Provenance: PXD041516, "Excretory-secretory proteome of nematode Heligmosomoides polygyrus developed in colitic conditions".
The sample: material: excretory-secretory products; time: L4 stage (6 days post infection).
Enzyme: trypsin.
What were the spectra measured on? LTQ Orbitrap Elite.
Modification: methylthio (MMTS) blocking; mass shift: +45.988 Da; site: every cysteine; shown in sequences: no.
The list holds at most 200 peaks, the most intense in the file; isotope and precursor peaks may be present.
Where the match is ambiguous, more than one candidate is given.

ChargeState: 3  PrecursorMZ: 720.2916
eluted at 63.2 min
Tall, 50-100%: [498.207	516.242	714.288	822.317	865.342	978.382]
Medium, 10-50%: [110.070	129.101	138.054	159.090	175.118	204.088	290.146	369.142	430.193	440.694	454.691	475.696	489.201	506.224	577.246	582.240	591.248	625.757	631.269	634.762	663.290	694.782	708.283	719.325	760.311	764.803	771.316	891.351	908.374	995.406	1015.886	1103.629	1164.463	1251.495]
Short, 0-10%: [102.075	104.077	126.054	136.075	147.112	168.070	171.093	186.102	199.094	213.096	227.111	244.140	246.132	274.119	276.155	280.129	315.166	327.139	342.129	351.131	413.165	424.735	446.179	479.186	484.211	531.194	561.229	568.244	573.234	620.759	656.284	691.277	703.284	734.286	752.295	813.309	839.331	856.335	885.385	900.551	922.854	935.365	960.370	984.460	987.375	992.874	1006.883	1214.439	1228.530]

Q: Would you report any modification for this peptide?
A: None to report.

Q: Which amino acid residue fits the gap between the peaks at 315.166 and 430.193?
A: With a residue mass of 115.027, aspartate (D) matches the gap of 115.027.

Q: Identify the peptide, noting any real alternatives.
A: KGEDPEDHSWSMEDPEDR, probability 0.99

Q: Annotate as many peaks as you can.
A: 175.118 [y(1)]; 290.146 [y(2)]; 516.242 [y(4)]; 631.269 [y(5)]; 760.311 [y(6)]; 891.351 [y(7)]; 446.179 [y(7)^2+]; 978.382 [y(8)]; 1164.463 [y(9)]; 1251.495 [y(10)]; 694.782 [y(11)^2+]; 752.295 [y(12)^2+]; 865.342 [y(14)^2+]; 922.854 [y(15)^2+]; 987.375 [y(16)^2+]; 1015.886 [y(17)^2+]; 315.166 [b(3)]; 430.193 [b(4)]; 656.284 [b(6)]; 771.316 [b(7)]; 908.374 [b(8)]; 454.691 [b(8)^2+]; 995.406 [b(9)]; 498.207 [b(9)^2+]; 591.248 [b(10)^2+]; 634.762 [b(11)^2+]; 764.803 [b(13)^2+]; 822.317 [b(14)^2+]; 935.365 [b(16)^2+]; 992.874 [b(17)^2+]; 960.370 [y(8)-H2O]; 856.335 [y(14)-H2O^2+]; 1006.883 [y(17)-H2O^2+]; 413.165 [b(4)-NH3]; 489.201 [b(9)-H2O^2+]; 582.240 [b(10)-H2O^2+]; 625.757 [b(11)-H2O^2+]; 691.277 [b(12)-H2O^2+]; 813.309 [b(14)-H2O^2+]; 714.288 [prec-H2O^3+]; 274.119 [int(SW)]; 342.129 [int(EDP)]; 479.186 [int(PEDH)]; 110.070 [imm(H)]; 159.090 [imm(W)]

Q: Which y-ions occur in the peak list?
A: y1, y2, y4, y5, y6, y7, y8, y9, y10, y11, y12, y14, y15, y16 and y17.

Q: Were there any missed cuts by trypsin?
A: 1 missed, following K1.

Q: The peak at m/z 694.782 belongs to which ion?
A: The signal at m/z 694.782 corresponds to y(11)^2+, namely the last 11 residues (HSWSMEDPEDR), charge 2+.

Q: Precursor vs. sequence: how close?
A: The expected m/z is 720.2921, making the error -0.7 ppm.